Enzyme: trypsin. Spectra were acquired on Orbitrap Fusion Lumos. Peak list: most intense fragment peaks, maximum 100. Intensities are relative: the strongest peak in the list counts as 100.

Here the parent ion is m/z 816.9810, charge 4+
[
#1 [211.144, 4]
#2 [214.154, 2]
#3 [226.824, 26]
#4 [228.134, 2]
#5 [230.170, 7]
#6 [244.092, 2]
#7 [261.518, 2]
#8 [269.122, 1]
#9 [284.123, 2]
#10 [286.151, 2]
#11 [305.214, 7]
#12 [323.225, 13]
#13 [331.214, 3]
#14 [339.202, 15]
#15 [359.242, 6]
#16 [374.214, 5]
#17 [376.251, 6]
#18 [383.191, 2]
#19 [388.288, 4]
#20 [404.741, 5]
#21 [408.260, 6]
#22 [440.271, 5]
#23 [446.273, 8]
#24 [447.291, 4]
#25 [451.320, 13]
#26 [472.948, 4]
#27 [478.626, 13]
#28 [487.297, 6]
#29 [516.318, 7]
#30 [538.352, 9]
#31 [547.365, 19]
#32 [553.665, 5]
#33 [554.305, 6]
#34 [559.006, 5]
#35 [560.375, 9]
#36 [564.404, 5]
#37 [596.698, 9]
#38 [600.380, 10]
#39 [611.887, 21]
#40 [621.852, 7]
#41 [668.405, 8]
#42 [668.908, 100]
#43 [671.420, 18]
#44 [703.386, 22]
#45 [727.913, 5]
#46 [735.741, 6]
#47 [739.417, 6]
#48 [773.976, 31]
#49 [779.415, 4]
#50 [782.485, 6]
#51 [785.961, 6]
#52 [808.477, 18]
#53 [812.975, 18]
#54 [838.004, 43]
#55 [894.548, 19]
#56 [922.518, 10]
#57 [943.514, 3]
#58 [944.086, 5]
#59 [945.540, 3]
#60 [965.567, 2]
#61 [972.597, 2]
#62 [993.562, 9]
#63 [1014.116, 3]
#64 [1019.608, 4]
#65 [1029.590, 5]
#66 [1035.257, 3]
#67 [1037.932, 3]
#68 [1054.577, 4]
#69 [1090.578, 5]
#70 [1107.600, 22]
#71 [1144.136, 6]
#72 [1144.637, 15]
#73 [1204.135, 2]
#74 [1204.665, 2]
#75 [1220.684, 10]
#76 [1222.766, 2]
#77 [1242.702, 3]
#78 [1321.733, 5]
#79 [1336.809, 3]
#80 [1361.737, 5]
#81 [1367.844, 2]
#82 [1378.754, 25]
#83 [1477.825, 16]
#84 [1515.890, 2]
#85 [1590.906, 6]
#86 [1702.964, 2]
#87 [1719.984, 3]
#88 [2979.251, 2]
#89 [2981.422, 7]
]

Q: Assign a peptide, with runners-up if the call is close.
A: (tmtpro)-AALTK(tmtpro)ENPLQIVGTINANHALLAQR, 99%

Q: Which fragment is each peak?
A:
ion	m/z
internal PL	211.14
internal IN	228.13
internal EN	244.09
y2-17	286.15
tag ion	305.21
internal PLQ	339.20
y3	374.21
b1	376.25
y7^2+	404.74
b2	447.29
y4	487.30
b5^2+	547.37
y10^2+	554.31
b3	560.38
y5	600.38
b6^2+	611.89
b7^2+	668.91
y6	671.42
y14^2+	739.42
b9^2+	773.98
y7	808.48
b10^2+	838.00
b11^2+	894.55
y8	922.52
b12^2+	944.09
b13^2+	972.60
y9	993.56
b14-18^2+	1014.12
y10-17	1090.58
y10	1107.60
y11	1220.68
b6	1222.77
y12	1321.73
b7	1336.81
y13-17	1361.74
y13	1378.75
y14	1477.83
y15	1590.91

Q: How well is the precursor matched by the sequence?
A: We calculate m/z 816.9814, so the error is -0.4 ppm.

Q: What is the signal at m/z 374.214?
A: It is y3 at m/z 374.214: the last 3 residues (AQR), charge 1+.

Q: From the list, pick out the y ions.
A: y3, y4, y5, y6, y7, y8, y9, y10, y11, y12, y13, y14 and y15.